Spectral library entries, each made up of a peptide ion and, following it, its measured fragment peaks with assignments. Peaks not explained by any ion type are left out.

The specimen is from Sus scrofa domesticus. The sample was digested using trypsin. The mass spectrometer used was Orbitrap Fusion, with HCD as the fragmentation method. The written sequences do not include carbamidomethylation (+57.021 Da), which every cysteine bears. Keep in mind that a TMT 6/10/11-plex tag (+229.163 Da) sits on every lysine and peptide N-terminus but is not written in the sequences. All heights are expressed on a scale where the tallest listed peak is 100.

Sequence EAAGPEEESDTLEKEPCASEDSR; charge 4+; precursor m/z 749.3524
102.055:17.1 "imm E"
175.119:49.2 "y1"
230.170:50.6 "tag ion"
262.151:43.8 "y2"
359.212:20.2 "b1"
430.250:17.2 "b2"
501.287:32.9 "b3"
558.308:100.0 "b4"
584.290:64.7 "y13+++"
616.350:9.9 "int. EKE"
756.410:11.3 "a6"
768.862:17.9 "y11++"
784.404:41.8 "b6"
875.929:16.8 "y13++"
913.445:19.3 "b7"
921.372:37.5 "y8"
933.443:15.1 "y14++"
976.955:16.4 "y15++"
1042.486:13.6 "b8"
Est. probability: 99%

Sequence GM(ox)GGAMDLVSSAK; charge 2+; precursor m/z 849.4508
230.170:54.9 "tag ion"
287.192:4.6 "b1"
376.276:18.5 "y1"
434.229:2.1 "b2"
447.313:5.1 "y2"
534.345:6.8 "y3"
555.309:2.7 "b5-CH4SO"
621.376:13.6 "y4"
720.445:5.9 "y5"
801.376:15.6 "b7-CH4SO"
817.452:100.0 "parent-CH4SO++"
833.529:10.7 "y6"
865.372:4.8 "b7"
914.458:6.1 "b8-CH4SO"
948.548:2.6 "y7"
1013.527:5.4 "b9-CH4SO"
1079.600:3.1 "y8"
1100.559:2.6 "b10-CH4SO"
1264.675:3.0 "y11"
Est. probability: 99%

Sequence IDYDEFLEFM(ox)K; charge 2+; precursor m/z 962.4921
120.081:7.5 "imm F"
136.076:10.5 "imm Y"
230.170:100.0 "tag ion"
315.259:24.5 "a1"
343.254:32.2 "b1"
376.276:42.1 "y1"
458.281:26.2 "b2"
459.313:9.2 "y2-CH4SO"
606.380:12.1 "y3-CH4SO"
621.344:5.2 "b3"
725.341:11.5 "y9-NH3++"
735.424:6.9 "y4-CH4SO"
736.370:22.4 "b4"
837.420:4.2 "a5"
848.507:6.2 "y5-CH4SO"
865.411:14.2 "b5"
930.494:69.4 "parent-CH4SO++"
984.483:4.0 "a6"
1012.480:7.2 "b6"
1125.568:7.5 "b7"
1254.607:10.1 "b8"
Est. probability: 99%

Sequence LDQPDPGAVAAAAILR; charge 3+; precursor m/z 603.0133
175.119:43.2 "y1"
226.118:29.7 "int. PGA"
230.170:100.0 "tag ion"
315.259:13.6 "a1"
343.254:26.8 "b1"
458.281:47.4 "b2"
543.360:21.1 "y5"
586.339:65.7 "b3"
614.398:42.0 "y6"
685.435:62.0 "y7"
784.503:28.2 "y8"
798.418:81.5 "b5"
912.560:19.6 "y10"
1009.613:26.1 "y11"
1023.528:20.4 "b8"
Est. probability: 99%

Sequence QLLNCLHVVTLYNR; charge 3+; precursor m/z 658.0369
110.071:100.0 "imm H"
133.043:10.3 "imm C(cam)"
136.075:15.7 "imm Y"
175.119:18.2 "y1"
209.139:10.6 "int. HV-CO"
230.170:26.8 "tag ion"
237.134:7.4 "int. HV"
272.135:9.4 "y2-NH3"
358.230:18.1 "b1"
435.199:5.4 "y3-NH3"
471.313:23.8 "b2"
501.281:4.6 "y8++"
554.809:13.3 "b7++"
565.311:5.6 "y4"
584.396:31.9 "b3"
666.356:22.4 "y5"
695.396:5.7 "b10-H2O++"
698.439:24.2 "b4"
765.424:47.0 "y6"
830.475:14.2 "a5"
858.469:38.7 "b5"
864.493:37.5 "y7"
971.552:30.4 "b6"
1001.551:17.0 "y8"
Est. probability: 99%